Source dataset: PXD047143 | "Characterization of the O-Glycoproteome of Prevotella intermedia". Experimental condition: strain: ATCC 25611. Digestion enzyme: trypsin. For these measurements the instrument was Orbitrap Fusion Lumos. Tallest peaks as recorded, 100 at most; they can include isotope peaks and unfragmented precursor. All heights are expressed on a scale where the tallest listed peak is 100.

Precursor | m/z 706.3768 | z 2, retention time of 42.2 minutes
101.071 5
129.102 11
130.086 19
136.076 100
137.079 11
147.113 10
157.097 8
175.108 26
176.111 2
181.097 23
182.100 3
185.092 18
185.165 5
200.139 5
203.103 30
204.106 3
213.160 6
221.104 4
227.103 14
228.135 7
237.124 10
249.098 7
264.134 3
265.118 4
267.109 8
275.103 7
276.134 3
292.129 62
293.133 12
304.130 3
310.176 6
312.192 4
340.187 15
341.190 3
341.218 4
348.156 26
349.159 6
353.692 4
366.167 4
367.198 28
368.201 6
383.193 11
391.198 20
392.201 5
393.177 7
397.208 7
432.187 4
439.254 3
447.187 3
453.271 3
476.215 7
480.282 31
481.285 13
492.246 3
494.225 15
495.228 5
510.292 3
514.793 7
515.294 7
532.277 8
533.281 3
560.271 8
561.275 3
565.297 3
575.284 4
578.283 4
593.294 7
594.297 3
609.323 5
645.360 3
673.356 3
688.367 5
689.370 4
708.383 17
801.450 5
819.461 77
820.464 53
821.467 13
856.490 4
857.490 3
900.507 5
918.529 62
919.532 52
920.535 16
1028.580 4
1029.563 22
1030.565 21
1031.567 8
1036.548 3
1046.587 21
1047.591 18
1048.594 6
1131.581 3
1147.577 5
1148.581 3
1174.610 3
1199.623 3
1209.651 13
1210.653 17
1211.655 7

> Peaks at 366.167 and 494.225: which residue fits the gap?
The gap equals 128.058 and corresponds to glutamine (Q), which has a residue mass of 128.059.

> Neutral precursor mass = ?
1410.739 Da, where the mass equals 2 times (m/z − 1.00728).

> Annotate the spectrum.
{"147.113": "y1 +K", "310.176": "y2 +Y", "367.198": "y3 +G", "480.282": "y4 +I", "609.323": "y5 +E", "353.692": "y6++ +P", "819.461": "y7 +L", "918.529": "y8 +V", "1046.587": "y9 +Q", "1209.651": "y10 +Y", "203.103": "b2 +TT", "366.167": "b3 +Y", "494.225": "b4 +Q", "593.294": "b5 +V", "129.102": "y1-H2O", "130.086": "y1-NH3", "801.450": "y7-H2O", "1028.580": "y9-H2O", "1029.563": "y9-NH3", "514.793": "y9-H2O++", "185.092": "b2-H2O", "348.156": "b3-H2O", "476.215": "b4-H2O", "575.284": "b5-H2O", "688.367": "b6-H2O", "175.108": "a2", "565.297": "a5", "185.165": "internal-VL-CO", "200.139": "internal-QV-CO", "213.160": "internal-VL", "227.103": "internal-PE", "228.135": "internal-QV", "237.124": "internal-TY-CO", "264.134": "internal-YQ-CO", "265.118": "internal-TY", "292.129": "internal-YQ", "340.187": "internal-LPE", "341.218": "internal-QVL", "391.198": "internal-YQV", "393.177": "internal-TYQ", "397.208": "internal-PEIG", "439.254": "internal-VLPE", "453.271": "internal-LPEI", "492.246": "internal-TYQV", "560.271": "internal-PEIGY", "101.071": "Q immonium", "136.076": "Y immonium", "137.079": "Y immonium iso1", "176.111": "a2 iso1", "204.106": "b2 iso1", "293.133": "internal-YQ iso1", "341.190": "internal-LPE iso1", "349.159": "b3-H2O iso1", "368.201": "y3 iso1", "392.201": "internal-YQV iso1", "481.285": "y4 iso1", "495.228": "b4 iso1", "515.294": "y9-H2O++ iso1", "561.275": "internal-PEIGY iso1", "594.297": "b5 iso1", "689.370": "b6-H2O iso1", "820.464": "y7 iso1", "821.467": "y7 iso2", "919.532": "y8 iso1", "920.535": "y8 iso2", "1030.565": "y9-NH3 iso1", "1031.567": "y9-NH3 iso2", "1047.591": "y9 iso1", "1048.594": "y9 iso2", "1210.653": "y10 iso1", "1211.655": "y10 iso2"}

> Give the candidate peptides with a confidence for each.
TTYQVLPEIGYK (secure, 99%)

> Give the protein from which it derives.
Outer membrane protein beta-barrel domain-containing protein (CTI16_07060, A0A2G8I5Q7), residues 41 to 52 (other genes whose proteins hold it: 7).

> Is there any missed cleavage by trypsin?
Missed cleavages: none.

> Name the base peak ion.
For m/z 136.076, the assignment is Y immonium: the immonium ion of tyrosine.